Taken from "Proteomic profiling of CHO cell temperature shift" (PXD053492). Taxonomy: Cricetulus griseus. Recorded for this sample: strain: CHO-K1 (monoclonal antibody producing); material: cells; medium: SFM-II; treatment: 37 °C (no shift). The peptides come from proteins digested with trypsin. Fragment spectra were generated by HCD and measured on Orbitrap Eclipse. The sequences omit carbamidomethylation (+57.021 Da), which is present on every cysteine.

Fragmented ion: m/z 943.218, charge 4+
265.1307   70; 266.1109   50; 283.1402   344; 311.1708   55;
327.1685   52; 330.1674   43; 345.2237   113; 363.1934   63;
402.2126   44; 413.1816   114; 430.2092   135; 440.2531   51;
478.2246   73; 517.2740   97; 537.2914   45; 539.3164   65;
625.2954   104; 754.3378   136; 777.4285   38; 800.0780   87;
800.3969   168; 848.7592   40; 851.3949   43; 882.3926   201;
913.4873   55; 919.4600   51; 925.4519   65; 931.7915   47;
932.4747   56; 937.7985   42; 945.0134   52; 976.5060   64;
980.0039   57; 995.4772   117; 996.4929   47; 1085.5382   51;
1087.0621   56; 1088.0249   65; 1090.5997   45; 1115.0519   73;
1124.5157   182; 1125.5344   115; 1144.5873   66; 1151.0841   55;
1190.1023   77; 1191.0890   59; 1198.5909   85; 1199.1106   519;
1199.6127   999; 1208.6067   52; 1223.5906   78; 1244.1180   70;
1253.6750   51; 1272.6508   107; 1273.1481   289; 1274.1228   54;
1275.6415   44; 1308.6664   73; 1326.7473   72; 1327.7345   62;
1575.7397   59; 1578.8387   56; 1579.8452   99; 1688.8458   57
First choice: LSELEDLLPSRPEVPNVIGETEEVELQEFDSTR
Match probability: 0.90
Elemental formula: C163H261N41O61
Explained intensity: 24%
Measured neutral mass: 3768.843 Da
Order taken from the database: L1-E3, L4-L7, P9-R11, P12-V14, P15-V17, I18-E23, S31-R33
Fragment matches: 311.1708 = VPN internal | 330.1674 = b3 | 363.1934 = y3 | 478.2246 = y4 | 625.2954 = y5 | 754.3378 = y6 | 800.3969 = b7 | 882.3926 = y7 | 913.4873 = b8 | 945.0134 = b17++ | 995.4772 = y8 | 1088.0249 = y19-NH3++ | 1124.5157 = y9 | 1223.5906 = y10 | 1253.6750 = b11 | 1578.8387 = b14 | 1579.8452 = b14 isotope